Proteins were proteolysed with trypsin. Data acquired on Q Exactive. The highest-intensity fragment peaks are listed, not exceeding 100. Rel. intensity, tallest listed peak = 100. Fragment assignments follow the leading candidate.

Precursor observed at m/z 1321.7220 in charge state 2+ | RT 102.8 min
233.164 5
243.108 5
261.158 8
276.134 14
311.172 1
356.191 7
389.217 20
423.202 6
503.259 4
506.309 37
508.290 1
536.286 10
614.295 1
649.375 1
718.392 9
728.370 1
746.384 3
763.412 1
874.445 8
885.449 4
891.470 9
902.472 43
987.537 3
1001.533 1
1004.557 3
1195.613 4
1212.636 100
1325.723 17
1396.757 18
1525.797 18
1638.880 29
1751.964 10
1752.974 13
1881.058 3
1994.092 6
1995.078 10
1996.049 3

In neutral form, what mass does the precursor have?
The value is 2641.429 Da, the product of (m/z − 1.00728) and 2.

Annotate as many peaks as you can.
506.31	y4
718.39	y6 +PD
902.47	y8 +PS
1001.53	y9 +V
1212.64	y11 +PN
1325.72	y12 +L
1396.76	y13 +A
1525.80	y14 +E
1638.88	y15 +I
1751.96	y16 +I
261.16	b2 +IF
389.22	b3 +Q
536.29	b4 +F
649.38	b5 +L
763.41	b6 +N
891.47	b7 +Q
1004.56	b8 +I
885.45	y8-NH3
1195.61	y11-NH3
746.38	b6-NH3
874.45	b7-NH3
987.54	b8-NH3
233.16	a2
508.29	a4
243.11	int(NQ)
276.13	int(FQ)
311.17	int(PNV)
356.19	int(LNQ)
423.20	int(FQF)
503.26	int(QFLN)
1752.97	y16 M+1

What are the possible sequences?
IFQFLNQIIEALPNVPSPDLAFR - confident